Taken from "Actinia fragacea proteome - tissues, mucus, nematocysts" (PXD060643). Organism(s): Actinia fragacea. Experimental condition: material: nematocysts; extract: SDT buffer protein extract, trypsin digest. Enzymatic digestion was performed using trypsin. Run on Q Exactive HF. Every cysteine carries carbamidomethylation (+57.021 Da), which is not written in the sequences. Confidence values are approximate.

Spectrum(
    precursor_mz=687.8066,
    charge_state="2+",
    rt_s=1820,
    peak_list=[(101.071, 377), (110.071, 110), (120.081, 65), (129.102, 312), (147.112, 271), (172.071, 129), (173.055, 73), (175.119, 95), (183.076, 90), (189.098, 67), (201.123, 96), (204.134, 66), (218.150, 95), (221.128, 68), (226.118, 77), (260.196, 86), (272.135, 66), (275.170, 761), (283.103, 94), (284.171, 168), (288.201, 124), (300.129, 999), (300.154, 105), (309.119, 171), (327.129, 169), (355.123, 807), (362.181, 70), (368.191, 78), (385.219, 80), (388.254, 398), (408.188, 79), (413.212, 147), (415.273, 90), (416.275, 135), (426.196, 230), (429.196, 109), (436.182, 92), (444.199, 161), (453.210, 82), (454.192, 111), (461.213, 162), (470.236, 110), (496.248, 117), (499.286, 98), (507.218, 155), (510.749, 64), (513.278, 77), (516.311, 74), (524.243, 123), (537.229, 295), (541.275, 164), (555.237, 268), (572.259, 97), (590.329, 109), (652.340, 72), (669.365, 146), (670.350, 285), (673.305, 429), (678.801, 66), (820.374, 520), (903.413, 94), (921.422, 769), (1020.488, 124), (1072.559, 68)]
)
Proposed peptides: {"(pyro)-QAGDVTFTQCHK": 0.99}
Modifications: cyclisation to pyroglutamate on the N-terminus | Calculated monoisotopic mass: 1373.6034 Da | Precursor error: -3.5 ppm | Matched intensity: 51% | Residues whose order the peaks leave open: Q1-A2, G3-D4
Assignments: immonium Q at 101.071, immonium H at 110.071, immonium F at 120.081, y1-H2O at 129.102, y1 at 147.112, int GD at 173.055, b2 at 183.076, int VT at 201.123, y2 at 284.171, a4 at 327.129, b4 at 355.123, a5 at 426.196, b5-H2O at 436.182, y3 at 444.199, b5 at 454.192, y7²⁺ at 461.213, y8²⁺ at 510.749, b6-H2O at 537.229, b6 at 555.237, y4 at 572.259, y5 at 673.305, precursor-H2O²⁺ at 678.801, y6 at 820.374, y7-H2O at 903.413, y7 at 921.422, y8 at 1020.488